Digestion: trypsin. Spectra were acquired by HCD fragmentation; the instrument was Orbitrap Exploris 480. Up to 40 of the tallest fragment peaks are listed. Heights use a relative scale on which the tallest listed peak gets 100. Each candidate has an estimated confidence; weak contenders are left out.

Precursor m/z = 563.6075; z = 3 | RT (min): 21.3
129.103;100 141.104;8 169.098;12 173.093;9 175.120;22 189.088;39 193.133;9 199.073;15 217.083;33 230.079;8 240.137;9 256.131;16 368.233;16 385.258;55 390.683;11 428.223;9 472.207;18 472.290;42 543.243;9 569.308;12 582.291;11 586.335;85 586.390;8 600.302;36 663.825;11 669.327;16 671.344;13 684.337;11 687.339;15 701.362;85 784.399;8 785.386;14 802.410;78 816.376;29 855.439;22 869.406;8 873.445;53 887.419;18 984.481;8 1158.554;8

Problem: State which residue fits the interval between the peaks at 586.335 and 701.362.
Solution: It works out to 115.027, which fits aspartate (D) (residue mass 115.027).

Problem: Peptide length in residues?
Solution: It has 16 residues.

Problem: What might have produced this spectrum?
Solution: SEKPASSEATDNSPIR (prob. 0.99)

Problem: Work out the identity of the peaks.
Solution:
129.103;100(?) 141.104;8(internal PA-CO) 169.098;12(internal PA) 173.093;9(b3(2+)) 175.120;22(y1) 189.088;39(a2) 193.133;9(y3(2+)) 199.073;15(b2-H2O) 217.083;33(b2) 230.079;8(internal DN) 240.137;9(?) 256.131;16(internal PAS) 368.233;16(y3-NH3) 385.258;55(y3) 390.683;11(?) 428.223;9(y8-H2O(2+)) 472.207;18(internal PASSE) 472.290;42(y4) 543.243;9(b11-H2O(2+)) 569.308;12(y5-NH3) 582.291;11(b6-H2O) 586.335;85(y5) 586.390;8(?) 600.302;36(b6) 663.825;11(y13-H2O(2+)) 669.327;16(b7-H2O) 671.344;13(?) 684.337;11(y6-NH3) 687.339;15(b7) 701.362;85(y6) 784.399;8(y7-H2O) 785.386;14(y7-NH3) 802.410;78(y7) 816.376;29(b8) 855.439;22(y8-H2O) 869.406;8(b9-H2O) 873.445;53(y8) 887.419;18(b9) 984.481;8(y9-H2O) 1158.554;8(y11-H2O)

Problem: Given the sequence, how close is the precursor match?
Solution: Calculated m/z 563.6077 implies an error of -0.4 ppm.

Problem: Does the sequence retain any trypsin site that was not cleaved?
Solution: Zero.

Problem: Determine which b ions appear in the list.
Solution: b2, b3, b6, b7, b8 and b9.

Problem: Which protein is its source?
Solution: Caprin homolog (LOC113508429, A0A7E5X247), residues 9 to 24.